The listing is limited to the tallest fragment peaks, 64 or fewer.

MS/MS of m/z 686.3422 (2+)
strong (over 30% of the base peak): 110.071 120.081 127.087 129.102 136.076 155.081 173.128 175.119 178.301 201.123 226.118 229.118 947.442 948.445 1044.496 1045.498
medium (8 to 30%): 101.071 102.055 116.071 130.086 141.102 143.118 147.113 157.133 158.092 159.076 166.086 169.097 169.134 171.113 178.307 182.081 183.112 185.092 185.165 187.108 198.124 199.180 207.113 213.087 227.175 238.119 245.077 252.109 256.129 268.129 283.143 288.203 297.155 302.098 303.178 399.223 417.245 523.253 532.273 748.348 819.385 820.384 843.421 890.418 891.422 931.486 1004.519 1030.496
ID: IDVPGAASEDELR
ID confidence: 0.99
Modifications: none; Calculated mass: 1370.6678 Da; Matched intensity: 29%; Bond coverage: 10 of 12; Protein match: small monomeric GTPase (O3P69_004901, A0AAW0UFJ5); Protein's organism: Scylla paramamosain; Order not fixed by the main ion series: I1-D2, S8-E9
Assignments:
mz,ion
102.055,E immonium
158.092,y1-NH3
175.119,y1
201.123,a2
226.118,int. PGA
229.118,b2
288.203,y2
297.155,int. PGAA
417.245,y3
532.273,y4
748.348,y6
819.385,y7
890.418,y8
947.442,y9
1044.496,y10

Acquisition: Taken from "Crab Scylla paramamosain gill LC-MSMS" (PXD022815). Taxon: Scylla paramamosain. Protease: trypsin. Note that the data were acquired on Orbitrap Fusion Lumos with HCD fragmentation.